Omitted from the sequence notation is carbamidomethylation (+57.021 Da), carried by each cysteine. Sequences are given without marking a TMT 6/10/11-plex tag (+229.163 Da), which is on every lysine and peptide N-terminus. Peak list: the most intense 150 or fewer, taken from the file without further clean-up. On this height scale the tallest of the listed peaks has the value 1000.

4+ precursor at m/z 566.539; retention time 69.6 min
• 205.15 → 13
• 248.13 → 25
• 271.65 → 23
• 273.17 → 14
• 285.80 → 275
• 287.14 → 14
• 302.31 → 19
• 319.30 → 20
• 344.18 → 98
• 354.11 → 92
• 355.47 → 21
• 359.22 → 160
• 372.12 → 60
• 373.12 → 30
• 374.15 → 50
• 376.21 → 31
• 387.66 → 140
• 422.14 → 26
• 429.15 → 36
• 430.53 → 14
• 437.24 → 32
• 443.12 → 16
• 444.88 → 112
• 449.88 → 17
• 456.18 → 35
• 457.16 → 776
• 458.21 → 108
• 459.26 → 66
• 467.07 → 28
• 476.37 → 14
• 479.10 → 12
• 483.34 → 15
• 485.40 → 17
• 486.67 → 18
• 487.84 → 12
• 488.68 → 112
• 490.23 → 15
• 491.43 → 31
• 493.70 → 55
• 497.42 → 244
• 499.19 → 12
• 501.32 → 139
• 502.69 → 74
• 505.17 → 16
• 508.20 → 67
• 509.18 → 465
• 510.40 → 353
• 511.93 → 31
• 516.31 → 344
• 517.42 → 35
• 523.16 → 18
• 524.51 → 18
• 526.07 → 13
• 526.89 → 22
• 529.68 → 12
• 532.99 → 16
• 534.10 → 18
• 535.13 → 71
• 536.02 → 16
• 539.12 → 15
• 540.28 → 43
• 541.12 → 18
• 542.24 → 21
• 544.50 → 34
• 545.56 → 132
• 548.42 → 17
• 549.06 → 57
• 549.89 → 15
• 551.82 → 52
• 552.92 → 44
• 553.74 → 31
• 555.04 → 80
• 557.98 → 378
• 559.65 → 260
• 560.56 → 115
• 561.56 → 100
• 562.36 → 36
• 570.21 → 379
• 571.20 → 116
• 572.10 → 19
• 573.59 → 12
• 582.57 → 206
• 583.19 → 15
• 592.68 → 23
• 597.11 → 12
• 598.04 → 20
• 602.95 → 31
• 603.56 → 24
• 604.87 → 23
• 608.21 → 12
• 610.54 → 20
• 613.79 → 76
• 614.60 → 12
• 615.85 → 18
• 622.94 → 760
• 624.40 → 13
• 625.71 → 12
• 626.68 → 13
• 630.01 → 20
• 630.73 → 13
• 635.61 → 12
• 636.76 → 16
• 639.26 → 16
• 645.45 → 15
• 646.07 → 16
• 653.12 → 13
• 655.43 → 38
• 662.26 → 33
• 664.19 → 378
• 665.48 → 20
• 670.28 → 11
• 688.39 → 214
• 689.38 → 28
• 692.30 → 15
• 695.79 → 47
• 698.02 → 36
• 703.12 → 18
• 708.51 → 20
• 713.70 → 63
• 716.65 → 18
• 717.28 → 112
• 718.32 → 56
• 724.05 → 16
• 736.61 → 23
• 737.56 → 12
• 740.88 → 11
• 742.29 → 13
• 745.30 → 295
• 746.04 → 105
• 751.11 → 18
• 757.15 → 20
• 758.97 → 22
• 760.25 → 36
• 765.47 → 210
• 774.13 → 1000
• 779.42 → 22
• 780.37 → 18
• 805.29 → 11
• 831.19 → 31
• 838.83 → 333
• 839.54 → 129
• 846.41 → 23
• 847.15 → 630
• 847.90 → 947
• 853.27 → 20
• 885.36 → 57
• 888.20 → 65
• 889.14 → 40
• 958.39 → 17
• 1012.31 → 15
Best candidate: NILFGNMEEIYHFHNR, 0.99
Modifications: only the fixed ones
Molecular formula: C100[13C]4H152N27[15N]O27S
Share of listed intensity explained: 47%
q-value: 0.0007
Protein: Guanine nucleotide exchange factor DBS (Mcf2l, Q64096)
Precursor neutral mass: 2262.127 Da
Stretches of unproven order: E9-R16
Ions assigned:
285.80 → b(3)^2
344.18 → b(1)
359.22 → b(4)^2
387.66 → b(5)^2
429.15 → a(2)
444.88 → b(6)^2
457.16 → b(2)
458.21 → b(2) M+1
497.42 → y(11)^3
516.31 → y(12)^3
542.24 → a(3)
557.98 → y(8)^2
570.21 → b(3)
571.20 → b(3) M+1
622.94 → y(9)^2
688.39 → y(10)^2
717.28 → b(4)
718.32 → b(4) M+1
745.30 → y(11)^2
774.13 → y(12)^2 or b(5)
847.15 → y(13)^2

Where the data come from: Source species: Mus musculus. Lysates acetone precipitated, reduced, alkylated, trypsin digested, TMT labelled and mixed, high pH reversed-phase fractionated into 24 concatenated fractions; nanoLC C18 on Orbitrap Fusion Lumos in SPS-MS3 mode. The digestion used trypsin. Fragmentation mode: CID. Expect fragment mass errors of up to 0.5 m/z.